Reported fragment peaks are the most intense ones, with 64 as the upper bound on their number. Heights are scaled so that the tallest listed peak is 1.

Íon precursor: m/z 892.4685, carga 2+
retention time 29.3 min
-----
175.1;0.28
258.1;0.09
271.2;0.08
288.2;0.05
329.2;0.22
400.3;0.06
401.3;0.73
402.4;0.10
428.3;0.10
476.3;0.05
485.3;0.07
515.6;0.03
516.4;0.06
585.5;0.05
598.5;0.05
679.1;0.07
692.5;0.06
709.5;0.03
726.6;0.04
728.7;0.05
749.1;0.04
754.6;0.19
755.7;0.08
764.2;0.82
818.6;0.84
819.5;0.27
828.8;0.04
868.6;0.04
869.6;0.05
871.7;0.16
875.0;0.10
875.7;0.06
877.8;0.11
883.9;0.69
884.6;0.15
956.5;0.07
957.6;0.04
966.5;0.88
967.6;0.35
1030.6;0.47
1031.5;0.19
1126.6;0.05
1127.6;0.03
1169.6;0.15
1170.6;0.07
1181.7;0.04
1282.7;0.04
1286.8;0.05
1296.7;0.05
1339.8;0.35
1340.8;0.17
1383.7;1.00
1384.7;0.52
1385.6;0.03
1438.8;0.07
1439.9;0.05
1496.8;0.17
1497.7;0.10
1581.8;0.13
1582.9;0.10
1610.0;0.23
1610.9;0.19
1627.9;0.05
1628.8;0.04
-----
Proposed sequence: GAEAVGIRPDSQSDIIR
Chance of being right: 99%
Modified residues: none
Formula: C74H126N24O27
Mass error: +0.0 ppm
Share of listed intensity explained: 88%
Neutral mass: 1782.922 Da
Order taken from the database: G1-E3, P9-D10, S11-Q12
Peak annotations:
175.1	y_1
258.1	b_3
271.2	y_2-NH3
288.2	y_2
329.2	b_4
400.3	a_5
401.3	y_3
402.4	y_3 13C
428.3	b_5
485.3	b_6
516.4	y_4
598.5	b_7
679.1	y_12 2+
692.5	b_14 2+
728.7	y_13 2+
749.1	b_15 2+
754.6	b_8
755.7	b_8 13C
764.2	y_14 2+
818.6	y_7
819.5	y_7 13C
883.9	precursor-H2O 2+
966.5	b_10
967.6	b_10 13C
1030.6	y_9
1031.5	y_9 13C
1169.6	y_10-NH3
1170.6	y_10-NH3 13C
1181.7	b_12
1282.7	y_11-NH3
1339.8	y_12-NH3
1340.8	y_12-NH3 13C
1383.7	b_14
1384.7	b_14 13C
1438.8	y_13-NH3
1439.9	y_13-NH3 13C
1496.8	b_15
1497.7	b_15 13C
1581.8	a_16
1610.0	b_16
1610.9	b_16 13C

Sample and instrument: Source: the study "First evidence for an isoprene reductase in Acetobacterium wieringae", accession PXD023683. Experimental condition: organism: enrichment culture (Acetobacterium wieringae and Comamonas sp.); material: cells; medium: H2/bicarbonate minimal medium; treatment: no isoprene; time: 10 days. Proteins were digested with trypsin. Fragmentation by HCD; spectra measured on Orbitrap Fusion Lumos. Fragment m/z values are accurate only to about 0.5.